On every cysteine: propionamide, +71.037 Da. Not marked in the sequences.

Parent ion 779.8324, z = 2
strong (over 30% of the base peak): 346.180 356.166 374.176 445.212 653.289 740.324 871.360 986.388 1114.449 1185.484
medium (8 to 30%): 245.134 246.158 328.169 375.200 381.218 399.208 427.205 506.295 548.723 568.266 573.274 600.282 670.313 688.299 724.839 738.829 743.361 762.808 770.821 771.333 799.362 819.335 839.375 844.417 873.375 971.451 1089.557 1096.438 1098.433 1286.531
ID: (+27.99)-MLTAQDMSYDEAR (prob. 90%)
Mods: formylation on the N-terminus; Precursor error: +4.0 ppm; Cleavages seen: 9 of 12; Protein's organism: Homo sapiens; Residues the ladder does not order: M1-L2, Y9-D10, A12-R13
What each peak is:
245.13  a2
246.16  y2
346.18  a3
356.17  b3-H2O
374.18  b3
375.20  y3
427.21  b4-H2O
445.21  b4
548.72  y9-H2O^2
573.27  b5
653.29  y5
688.30  b6
740.32  y6
770.82  parent-H2O^2
819.34  b7
871.36  y7
986.39  y8
1096.44  y9-H2O
1114.45  y9
1185.48  y10
1286.53  y11

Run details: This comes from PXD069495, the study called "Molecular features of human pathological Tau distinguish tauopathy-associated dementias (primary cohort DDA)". Species sampled: Homo sapiens. Enzyme used for proteolysis: trypsin. Acquisition instrument: timsTOF Pro.